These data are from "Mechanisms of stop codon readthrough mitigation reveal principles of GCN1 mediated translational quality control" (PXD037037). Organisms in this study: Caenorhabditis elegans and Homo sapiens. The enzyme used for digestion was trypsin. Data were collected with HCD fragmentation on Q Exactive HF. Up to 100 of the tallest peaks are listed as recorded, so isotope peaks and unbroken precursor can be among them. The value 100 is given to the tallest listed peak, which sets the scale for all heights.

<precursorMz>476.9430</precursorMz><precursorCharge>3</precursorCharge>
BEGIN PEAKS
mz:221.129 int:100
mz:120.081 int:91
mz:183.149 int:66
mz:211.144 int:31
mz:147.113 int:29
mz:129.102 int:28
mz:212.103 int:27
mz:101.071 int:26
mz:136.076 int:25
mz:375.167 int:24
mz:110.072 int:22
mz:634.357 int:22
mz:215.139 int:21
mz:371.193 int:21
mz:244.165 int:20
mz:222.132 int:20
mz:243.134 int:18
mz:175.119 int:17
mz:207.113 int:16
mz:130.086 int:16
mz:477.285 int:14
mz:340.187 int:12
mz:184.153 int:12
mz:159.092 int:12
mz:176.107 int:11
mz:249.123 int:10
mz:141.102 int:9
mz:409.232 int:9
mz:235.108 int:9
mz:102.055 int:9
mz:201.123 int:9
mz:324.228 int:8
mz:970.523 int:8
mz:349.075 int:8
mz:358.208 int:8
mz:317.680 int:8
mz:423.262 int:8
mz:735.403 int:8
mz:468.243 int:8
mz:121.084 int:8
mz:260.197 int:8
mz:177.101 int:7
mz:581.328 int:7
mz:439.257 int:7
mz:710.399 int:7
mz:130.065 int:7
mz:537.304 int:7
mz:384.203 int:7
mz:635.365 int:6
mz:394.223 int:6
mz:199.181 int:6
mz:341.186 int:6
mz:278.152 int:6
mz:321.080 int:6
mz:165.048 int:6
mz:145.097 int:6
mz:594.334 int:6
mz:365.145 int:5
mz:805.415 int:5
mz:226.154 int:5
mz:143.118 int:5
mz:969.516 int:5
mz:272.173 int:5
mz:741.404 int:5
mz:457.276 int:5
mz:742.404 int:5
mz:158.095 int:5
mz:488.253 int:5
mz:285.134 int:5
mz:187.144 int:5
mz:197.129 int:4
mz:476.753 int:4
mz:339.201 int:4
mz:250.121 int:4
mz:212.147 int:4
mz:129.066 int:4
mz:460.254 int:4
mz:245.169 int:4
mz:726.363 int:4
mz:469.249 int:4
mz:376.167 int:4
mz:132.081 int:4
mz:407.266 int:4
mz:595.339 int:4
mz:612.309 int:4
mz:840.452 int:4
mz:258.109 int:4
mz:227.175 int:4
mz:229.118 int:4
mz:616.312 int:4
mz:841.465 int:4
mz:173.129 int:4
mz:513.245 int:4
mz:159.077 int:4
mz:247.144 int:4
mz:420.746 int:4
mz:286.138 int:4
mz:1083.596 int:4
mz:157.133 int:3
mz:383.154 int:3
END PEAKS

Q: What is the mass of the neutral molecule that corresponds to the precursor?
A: 1427.807 Da, where the mass equals 3 times (m/z − 1.00728).

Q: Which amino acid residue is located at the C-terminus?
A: Lysine [K].

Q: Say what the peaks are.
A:
147.113: y1 +K
260.197: y2 +L
423.262: y3 +Y
537.304: y4 +N
634.357: y5 +P
317.680: y5^2
735.403: y6 +T
243.134: b2 +LE
371.193: b3 +Q
468.243: b4 +P
581.328: b5 +L
129.102: y1-18
130.086: y1-17
215.139: a2
101.071: imm Q
102.055: imm E
136.076: imm Y
469.249: b4 iso1
635.365: y5 iso1

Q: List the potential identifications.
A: LEQPLLTPNYLK (secure)